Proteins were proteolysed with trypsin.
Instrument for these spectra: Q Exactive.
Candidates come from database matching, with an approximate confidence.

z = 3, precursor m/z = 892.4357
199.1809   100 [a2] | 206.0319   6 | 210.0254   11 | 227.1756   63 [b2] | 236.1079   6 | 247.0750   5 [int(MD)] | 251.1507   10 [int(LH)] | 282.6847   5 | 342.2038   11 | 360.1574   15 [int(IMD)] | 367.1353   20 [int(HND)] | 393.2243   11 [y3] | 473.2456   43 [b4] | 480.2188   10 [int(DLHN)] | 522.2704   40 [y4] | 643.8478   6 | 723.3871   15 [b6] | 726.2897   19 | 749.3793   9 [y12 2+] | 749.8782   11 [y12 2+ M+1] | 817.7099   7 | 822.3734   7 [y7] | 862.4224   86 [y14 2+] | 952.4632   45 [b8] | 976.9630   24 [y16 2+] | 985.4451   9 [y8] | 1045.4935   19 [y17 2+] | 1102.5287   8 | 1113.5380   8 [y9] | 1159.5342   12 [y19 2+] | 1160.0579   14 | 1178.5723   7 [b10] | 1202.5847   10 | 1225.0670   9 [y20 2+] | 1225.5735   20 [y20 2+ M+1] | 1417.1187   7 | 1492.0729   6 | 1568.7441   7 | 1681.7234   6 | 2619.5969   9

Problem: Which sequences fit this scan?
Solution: LIMDLHNDPELRDKYNADEAFR
ID confidence: 0.99

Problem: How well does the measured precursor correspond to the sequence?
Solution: Calc. m/z 892.4343, error +1.6 ppm.

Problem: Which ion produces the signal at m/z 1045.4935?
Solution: m/z 1045.4935 = y17 2+; the last 17 residues (HNDPELRDKYNADEAFR), charge 2+.

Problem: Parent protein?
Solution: Uncharacterized protein (LtaPh_3315600, A0A640KQV2, Leishmania tarentolae), residues 234 to 255.

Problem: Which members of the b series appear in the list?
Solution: b2, b4, b6, b8 and b10.